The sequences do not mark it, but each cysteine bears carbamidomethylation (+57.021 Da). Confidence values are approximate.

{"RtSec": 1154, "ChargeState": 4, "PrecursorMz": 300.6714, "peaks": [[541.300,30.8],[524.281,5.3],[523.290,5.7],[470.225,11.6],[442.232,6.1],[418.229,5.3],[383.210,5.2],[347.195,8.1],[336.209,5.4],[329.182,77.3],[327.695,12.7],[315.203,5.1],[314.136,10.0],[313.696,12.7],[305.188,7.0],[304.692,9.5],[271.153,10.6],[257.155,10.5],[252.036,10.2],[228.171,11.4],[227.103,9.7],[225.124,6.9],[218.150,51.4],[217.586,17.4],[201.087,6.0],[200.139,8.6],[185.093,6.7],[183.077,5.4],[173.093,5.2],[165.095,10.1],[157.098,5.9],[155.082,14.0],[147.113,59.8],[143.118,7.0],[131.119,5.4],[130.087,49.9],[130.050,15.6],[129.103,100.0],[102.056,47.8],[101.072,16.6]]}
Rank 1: VKSPELQAEAK
Estimated probability: 99%
Modified residues: none
Calculated mass: 1198.6558 Da
Precursor mass error: +0.6 ppm
Backbone bonds with an ion: 8 of 10
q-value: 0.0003
Measured neutral mass: 1198.656 Da
Order taken from the database: V1-K2, P4-E5
Ions assigned: 147.113 (y1), 218.150 (y2), 347.195 (y3), 418.229 (y4), 228.171 (b2), 315.203 (b3), 541.300 (b5), 271.153 (b5(2+)), 327.695 (b6(2+)), 129.103 (y1-18), 130.087 (y1-17), 200.139 (y2-18), 329.182 (y3-18), 165.095 (y3-18(2+)), 523.290 (b5-18), 383.210 (b7-17(2+)), 157.098 (int SP-28), 173.093 (int AE-28), 183.077 (int AE-18), 185.093 (int SP), 201.087 (int AE), 227.103 (int PE), 314.136 (int SPE), 442.232 (int KSPE), 101.072 (imm. Q), 102.056 (imm. E)

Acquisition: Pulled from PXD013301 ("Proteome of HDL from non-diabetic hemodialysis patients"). The sample analysed here came from Homo sapiens. Experimental condition: material: HDL from plasma; clinical group: hemodialysis, non-diabetic. enzyme=trypsin. Measured on Q Exactive.